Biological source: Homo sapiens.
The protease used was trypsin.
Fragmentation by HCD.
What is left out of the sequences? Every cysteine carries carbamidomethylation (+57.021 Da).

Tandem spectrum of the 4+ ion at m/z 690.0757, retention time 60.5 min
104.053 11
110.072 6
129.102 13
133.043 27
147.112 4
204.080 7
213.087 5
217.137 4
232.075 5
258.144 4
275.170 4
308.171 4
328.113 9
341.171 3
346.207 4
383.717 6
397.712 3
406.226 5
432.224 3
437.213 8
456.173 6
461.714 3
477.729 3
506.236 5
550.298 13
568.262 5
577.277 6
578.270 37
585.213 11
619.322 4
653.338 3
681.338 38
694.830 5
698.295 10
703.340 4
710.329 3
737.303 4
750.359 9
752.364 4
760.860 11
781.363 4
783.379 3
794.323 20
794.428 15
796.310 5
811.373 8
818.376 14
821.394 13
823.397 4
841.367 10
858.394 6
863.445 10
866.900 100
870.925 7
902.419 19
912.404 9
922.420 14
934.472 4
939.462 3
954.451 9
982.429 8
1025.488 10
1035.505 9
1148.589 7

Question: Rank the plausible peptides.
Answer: LGHELMLCAPDDQELLKGCACAQK [secure, 99%]

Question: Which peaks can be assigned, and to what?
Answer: immonium M at 104.053; immonium H at 110.072; y(1)-H2O at 129.102; immonium C(cam) at 133.043; y(1) at 147.112; int. CA-CO at 204.080; int. PD at 213.087; int. CA at 232.075; y(2)-NH3 at 258.144; y(2) at 275.170; b(3) at 308.171; int. PDD at 328.113; b(6)^2 at 341.171; y(3) at 346.207; b(7)^2 at 397.712; b(4) at 437.213; int. PDDQ at 456.173; y(8)^2 at 461.714; b(8)^2 at 477.729; y(4) at 506.236; b(5) at 550.298; y(5) at 577.277; y(15)^3 at 578.270; int. PDDQE at 585.213; a(6) at 653.338; b(6) at 681.338; y(12)-NH3^2 at 694.830; int. PDDQEL at 698.295; y(6) at 737.303; y(13)^2 at 760.860; y(7) at 794.323; b(7) at 794.428; y(14)^2 at 818.376; y(15)-NH3^2 at 858.394; y(15)^2 at 866.900; y(16)^2 at 902.419; y(8) at 922.420; b(8) at 954.451; y(17)^2 at 982.429; b(9) at 1025.488; y(9) at 1035.505; y(10) at 1148.589

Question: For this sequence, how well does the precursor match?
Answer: The calculated m/z is 690.0761, so the error is -0.6 ppm.